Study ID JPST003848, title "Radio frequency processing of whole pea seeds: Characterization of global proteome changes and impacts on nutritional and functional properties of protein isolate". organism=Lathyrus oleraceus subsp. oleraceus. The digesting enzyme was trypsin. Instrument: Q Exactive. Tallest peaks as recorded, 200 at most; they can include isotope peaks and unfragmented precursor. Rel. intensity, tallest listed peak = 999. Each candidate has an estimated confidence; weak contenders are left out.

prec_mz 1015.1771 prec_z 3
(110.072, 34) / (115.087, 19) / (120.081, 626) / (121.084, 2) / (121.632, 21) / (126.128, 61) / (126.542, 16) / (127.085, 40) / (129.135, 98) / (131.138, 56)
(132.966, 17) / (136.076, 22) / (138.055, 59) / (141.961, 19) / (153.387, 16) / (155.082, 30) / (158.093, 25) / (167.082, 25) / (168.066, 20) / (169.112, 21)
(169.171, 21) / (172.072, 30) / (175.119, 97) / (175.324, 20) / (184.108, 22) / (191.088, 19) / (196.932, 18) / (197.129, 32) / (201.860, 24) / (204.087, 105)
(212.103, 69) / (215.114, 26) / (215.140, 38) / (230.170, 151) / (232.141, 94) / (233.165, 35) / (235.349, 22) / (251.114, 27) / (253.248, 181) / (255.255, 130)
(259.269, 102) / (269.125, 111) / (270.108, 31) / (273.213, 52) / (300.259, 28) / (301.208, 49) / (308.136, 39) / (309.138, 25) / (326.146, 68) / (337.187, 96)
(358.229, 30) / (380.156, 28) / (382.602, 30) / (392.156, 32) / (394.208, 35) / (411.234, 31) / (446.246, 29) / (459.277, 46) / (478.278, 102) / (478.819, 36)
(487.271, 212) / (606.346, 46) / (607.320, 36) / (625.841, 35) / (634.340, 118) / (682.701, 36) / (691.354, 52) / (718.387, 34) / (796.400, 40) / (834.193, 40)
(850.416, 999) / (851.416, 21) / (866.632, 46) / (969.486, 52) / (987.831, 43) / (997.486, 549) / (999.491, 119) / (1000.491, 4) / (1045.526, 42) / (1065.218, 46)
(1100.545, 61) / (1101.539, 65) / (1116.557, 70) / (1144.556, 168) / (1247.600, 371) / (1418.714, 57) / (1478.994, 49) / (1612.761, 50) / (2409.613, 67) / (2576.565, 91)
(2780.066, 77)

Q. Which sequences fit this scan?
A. [+229.1629]-AGEFTDFFLTGPNGIFTGFSTEFVGR
Confidence: almost certain, 99%

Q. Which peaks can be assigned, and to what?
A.
mz,ion
850.416,b6
120.081,F immonium
997.486,b7
1247.600,y11
487.271,b3
1144.556,b8
230.170,intact tag
999.491,y9
634.340,b4
269.125,internal GPN
478.278,y4
129.135,reporter
175.119,y1
232.141,y2
1116.557,a8
212.103,internal PN
326.146,internal GPNG
1101.539,y10+i
1100.545,y10
126.128,reporter
131.138,reporter
273.213,a1
969.486,a7
301.208,b1
606.346,a4
459.277,a3
215.140,internal LT
607.320,y5
197.129,internal LT-H2O
358.229,b2
172.072,internal NG
155.082,internal GP
215.114,y2-NH3
158.093,y1-NH3
184.108,internal PN-CO
851.416,b6+i
1000.491,y9+i
121.084,F immonium+i

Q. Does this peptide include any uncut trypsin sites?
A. No missed sites.

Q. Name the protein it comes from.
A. Cupin type-1 domain-containing protein (KIW84_076011, A0A9D5A2S6, Pisum sativum), residues 122 to 147.

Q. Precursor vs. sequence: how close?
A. The theoretical m/z is 1015.1728, which gives an error of +4.2 ppm.